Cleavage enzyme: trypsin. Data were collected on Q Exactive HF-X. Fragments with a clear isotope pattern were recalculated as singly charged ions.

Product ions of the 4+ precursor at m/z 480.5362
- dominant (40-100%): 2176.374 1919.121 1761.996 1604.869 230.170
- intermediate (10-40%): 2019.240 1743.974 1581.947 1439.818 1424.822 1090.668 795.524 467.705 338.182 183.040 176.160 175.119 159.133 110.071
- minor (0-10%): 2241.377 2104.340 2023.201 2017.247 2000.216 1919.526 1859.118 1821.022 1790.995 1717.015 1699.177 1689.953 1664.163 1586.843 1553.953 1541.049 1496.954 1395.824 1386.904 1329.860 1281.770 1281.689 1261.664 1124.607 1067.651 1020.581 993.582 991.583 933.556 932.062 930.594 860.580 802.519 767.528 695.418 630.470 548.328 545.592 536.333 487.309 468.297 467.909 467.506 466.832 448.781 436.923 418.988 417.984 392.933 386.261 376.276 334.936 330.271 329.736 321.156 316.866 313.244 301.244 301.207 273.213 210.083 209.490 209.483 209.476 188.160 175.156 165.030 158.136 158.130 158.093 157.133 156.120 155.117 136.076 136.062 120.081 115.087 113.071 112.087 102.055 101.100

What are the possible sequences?
(tmt)-AK(tmt)HYHK(tmt)EYR
Probability: 99%

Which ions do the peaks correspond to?
175.119: y_1 | 338.182: y_2 | 1124.607: y_6 | 1261.664: y_7 | 301.207: b_1 | 329.736: b_2(2+) | 795.524: b_3 | 548.328: b_5(2+) | 1581.947: b_7 | 158.093: y_1-NH3 | 321.156: y_2-NH3 | 273.213: a_1 | 630.470: a_2 | 767.528: a_3 | 1553.953: a_7 | 1919.121: parent | 102.055: immonium E | 110.071: immonium H | 112.087: immonium R-NH3 | 136.076: immonium Y | 230.170: tag ion